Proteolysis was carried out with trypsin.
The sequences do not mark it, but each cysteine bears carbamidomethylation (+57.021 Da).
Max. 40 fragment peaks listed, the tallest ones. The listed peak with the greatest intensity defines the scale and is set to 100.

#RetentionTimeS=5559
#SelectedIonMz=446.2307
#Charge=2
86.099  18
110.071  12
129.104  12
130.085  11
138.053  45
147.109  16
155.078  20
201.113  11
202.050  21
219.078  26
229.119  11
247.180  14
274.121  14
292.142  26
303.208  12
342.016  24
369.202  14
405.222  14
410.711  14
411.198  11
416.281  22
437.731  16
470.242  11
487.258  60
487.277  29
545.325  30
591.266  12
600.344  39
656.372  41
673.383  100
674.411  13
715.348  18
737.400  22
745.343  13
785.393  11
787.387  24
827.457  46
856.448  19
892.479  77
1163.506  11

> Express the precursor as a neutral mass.
The calculation (m/z − 1.00728) × 2 returns 890.447 Da.

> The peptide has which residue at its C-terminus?
Lysine, written K.

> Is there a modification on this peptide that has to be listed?
Yes. Modification(s): oxidation on M2.

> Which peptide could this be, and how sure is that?
AM[+15.9949]QEIGVK [firm]

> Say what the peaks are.
130.085 (y1-NH3), 147.109 (y1), 219.078 (b2), 410.711 (y7(2+)), 416.281 (y4), 545.325 (y5), 673.383 (y6), 745.343 (b7)

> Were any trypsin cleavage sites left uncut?
Count: 0.